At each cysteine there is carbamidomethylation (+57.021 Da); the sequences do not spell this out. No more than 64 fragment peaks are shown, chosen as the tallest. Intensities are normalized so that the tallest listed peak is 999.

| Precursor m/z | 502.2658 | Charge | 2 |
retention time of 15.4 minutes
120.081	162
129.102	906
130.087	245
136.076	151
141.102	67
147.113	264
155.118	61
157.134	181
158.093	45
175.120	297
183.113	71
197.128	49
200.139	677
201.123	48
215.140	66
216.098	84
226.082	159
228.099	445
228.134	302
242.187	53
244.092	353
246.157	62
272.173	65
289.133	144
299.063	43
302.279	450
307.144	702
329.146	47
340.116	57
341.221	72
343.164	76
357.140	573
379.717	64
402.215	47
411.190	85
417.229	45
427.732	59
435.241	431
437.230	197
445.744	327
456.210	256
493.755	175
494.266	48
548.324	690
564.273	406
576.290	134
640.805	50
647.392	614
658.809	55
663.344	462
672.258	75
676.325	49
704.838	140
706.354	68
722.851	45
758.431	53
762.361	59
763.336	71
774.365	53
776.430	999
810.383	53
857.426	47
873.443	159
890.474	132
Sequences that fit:
1. [Acetyl]-ANEVIKCK: 99%
Molecular formula: C42H74N12O14S
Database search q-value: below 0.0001
Annotated peaks: y1-H2O (129.102), y1-NH3 (130.087), y1 (147.113), internal NE-CO (216.098), internal NE-H2O (226.082), b2 (228.099), internal IK (242.187), internal NE (244.092), y2-H2O (289.133), y2 (307.144), a3 (329.146), b3-NH3 (340.116), internal NEV (343.164), b3 (357.140), y6-H2O(2+) (379.717), internal IKC (402.215), y3-H2O (417.229), y3 (435.241), y7-NH3(2+) (437.230), y7(2+) (445.744), b4 (456.210), precursor-NH3(2+) (493.755), y4 (548.324), y5 (647.392), y6-H2O (758.431), y6 (776.430), b7 (857.426), y7-NH3 (873.443), y7 (890.474)

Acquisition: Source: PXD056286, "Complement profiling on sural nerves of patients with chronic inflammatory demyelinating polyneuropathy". This sample is of Homo sapiens origin. Recorded for this sample: material: sural nerve. The proteins had been digested by trypsin. Spectra were acquired by HCD fragmentation; the instrument was Q Exactive HF.